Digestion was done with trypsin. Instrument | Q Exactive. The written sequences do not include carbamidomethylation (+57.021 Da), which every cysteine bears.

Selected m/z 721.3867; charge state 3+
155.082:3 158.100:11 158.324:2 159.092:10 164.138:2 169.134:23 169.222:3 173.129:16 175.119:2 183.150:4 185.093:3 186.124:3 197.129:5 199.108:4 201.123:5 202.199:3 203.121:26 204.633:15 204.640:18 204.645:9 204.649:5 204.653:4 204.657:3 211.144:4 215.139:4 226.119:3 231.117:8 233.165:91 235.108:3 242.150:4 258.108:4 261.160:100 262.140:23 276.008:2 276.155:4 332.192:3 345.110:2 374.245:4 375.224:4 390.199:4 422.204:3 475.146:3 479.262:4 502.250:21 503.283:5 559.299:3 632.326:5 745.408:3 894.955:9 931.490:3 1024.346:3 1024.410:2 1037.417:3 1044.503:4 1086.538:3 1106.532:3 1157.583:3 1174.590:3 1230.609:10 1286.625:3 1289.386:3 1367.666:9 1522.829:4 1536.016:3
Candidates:
1. LFIPVGPAHGNQWLEQIDK: 99%
Chemical formula: C101H152N26O27 | Theoretical neutral mass: 2161.1320 Da | Bond coverage: 10 of 18 | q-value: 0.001
Fragment ions:
y2 262.140
y3 375.224
y4 503.283
y5 632.326
y6 745.408
y7 931.490
y10 1230.609
y11 1367.666
y16++ 894.955
b2 261.160
b3 374.245
a2 233.165
GP internal 155.082
PV-CO internal 169.134
IP-CO internal 183.150
PV internal 197.129
IP internal 211.144
GPA internal 226.119
QI internal 242.150
EQ internal 258.108
PVGPAH internal 559.299
imm W 159.092